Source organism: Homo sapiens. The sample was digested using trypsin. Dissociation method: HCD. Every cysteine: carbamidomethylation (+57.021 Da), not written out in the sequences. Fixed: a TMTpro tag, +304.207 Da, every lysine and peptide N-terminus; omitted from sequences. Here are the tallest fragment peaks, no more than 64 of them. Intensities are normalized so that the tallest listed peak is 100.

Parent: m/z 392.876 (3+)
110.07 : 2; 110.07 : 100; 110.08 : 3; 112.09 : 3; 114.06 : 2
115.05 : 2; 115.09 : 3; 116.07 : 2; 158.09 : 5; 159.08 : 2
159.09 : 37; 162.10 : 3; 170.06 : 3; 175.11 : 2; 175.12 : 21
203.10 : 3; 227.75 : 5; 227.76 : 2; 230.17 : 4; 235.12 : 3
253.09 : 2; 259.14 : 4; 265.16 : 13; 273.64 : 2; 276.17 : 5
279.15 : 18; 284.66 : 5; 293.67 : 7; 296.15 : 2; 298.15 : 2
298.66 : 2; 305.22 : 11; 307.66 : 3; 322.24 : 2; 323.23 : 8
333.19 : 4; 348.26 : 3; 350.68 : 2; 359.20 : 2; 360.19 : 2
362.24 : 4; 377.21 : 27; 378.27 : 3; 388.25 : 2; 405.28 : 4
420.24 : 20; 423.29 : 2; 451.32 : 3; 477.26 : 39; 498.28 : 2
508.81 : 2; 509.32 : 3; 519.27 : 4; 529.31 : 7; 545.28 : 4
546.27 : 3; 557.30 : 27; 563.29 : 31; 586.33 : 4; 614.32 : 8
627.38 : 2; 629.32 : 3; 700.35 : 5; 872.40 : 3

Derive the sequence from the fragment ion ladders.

Precursor neutral mass is 1175.606 Da (m/z 392.876, charge state 3+).

The y series goes from the C-terminus, and its starting value is water plus a proton (19.018):
y1 175.12: +156.10 = R
y2 276.17: +101.05 = T
y3 377.21: +101.04 = T
y4 563.29: +186.08 = W
y5 700.35: +137.06 = H
Final y -> MH+: 476.26 = possibly D + G, after taking off the terminal +304.21

b ions: N-terminus first, starting mass one proton (1.007):
b1 362.24: +361.23 = G with the terminal +304.21
b2 477.26: +115.02 = D
b3 614.32: +137.06 = H

The peptide matched here is GDHWTTR; its mass is calculated as 1175.601 Da.

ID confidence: confident, 99%
What each peak is:
* 110.07 = imm H
* 112.09 = imm R-NH3
* 158.09 = y1-NH3
* 159.09 = imm W
* 175.11 = internal-TT-CO
* 175.12 = y1
* 203.10 = internal-TT
* 253.09 = internal-DH
* 259.14 = y2-NH3
* 273.64 = y4-NH3 2+
* 276.17 = y2
* 298.66 = b3-H2O 2+
* 305.22 = cleaved tag
* 307.66 = b3 2+
* 350.68 = y5 2+
* 359.20 = y3-H2O
* 360.19 = y3-NH3
* 362.24 = b1
* 377.21 = y3
* 477.26 = b2
* 545.28 = y4-H2O
* 546.27 = y4-NH3
* 563.29 = y4
* 586.33 = a3
* 614.32 = b3
* 700.35 = y5